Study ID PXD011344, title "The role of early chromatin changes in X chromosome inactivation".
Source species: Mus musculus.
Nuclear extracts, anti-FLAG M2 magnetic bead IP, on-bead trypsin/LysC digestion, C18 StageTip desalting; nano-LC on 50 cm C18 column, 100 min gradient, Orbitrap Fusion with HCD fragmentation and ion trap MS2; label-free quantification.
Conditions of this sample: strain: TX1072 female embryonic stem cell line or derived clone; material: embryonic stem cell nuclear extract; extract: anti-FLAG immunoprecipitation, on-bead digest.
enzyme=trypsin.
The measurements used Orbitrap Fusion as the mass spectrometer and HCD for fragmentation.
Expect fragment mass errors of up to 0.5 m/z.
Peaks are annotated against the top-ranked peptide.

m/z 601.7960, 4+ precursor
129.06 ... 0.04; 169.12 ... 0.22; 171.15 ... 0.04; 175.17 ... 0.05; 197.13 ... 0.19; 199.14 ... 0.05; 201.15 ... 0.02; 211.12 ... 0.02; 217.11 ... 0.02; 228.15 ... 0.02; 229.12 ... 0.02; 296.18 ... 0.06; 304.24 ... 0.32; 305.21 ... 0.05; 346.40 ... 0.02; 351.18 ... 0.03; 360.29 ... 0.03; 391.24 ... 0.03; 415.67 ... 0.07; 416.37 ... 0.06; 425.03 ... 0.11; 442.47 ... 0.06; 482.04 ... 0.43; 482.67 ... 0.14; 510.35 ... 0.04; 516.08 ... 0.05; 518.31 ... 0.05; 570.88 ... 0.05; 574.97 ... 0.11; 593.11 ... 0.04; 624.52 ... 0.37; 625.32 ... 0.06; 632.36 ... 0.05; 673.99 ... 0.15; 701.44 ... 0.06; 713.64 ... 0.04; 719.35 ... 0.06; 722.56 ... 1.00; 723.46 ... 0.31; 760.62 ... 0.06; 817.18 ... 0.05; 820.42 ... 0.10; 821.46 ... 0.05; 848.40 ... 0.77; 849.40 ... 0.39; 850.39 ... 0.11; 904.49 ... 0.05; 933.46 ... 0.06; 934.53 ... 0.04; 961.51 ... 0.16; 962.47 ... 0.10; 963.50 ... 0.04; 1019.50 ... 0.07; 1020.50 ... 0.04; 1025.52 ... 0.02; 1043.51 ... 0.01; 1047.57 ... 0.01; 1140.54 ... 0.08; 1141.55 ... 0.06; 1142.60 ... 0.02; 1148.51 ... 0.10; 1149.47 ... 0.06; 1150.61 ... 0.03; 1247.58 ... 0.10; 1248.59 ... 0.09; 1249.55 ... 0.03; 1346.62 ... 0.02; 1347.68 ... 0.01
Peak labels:
175.17 y1
211.12 b2-NH3
228.15 b2
304.24 y2
360.29 b7(2+)
391.24 b3
425.03 b8(2+)
482.04 y12(3+)
510.35 y8(2+)
518.31 y4
574.97 y9(2+)
624.52 y10(2+)
632.36 b6
673.99 y11(2+)
701.44 b7-H2O
719.35 b7
722.56 y12(2+)
820.42 a8
848.40 b8
849.40 b8+i
904.49 y7
933.46 a9
961.51 b9
962.47 b9+i
1019.50 y8
1020.50 y8+i
1140.54 b11-NH3
1141.55 b11-NH3+i
1148.51 y9
1149.47 y9+i
1247.58 y10
1248.59 y10+i
1346.62 y11
1347.68 y11+i
Proposed peptide: ARYPSGSEIPVVEDEEKVDER
Conf.: 0.99
PTMs: none; Matched intensity: 71%; Bonds covered: 14 of 20; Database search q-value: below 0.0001; Measured neutral mass: 2403.155 Da; Order not shown by the fragments: A1-R2, P4-G6, E15-K17, V18-D19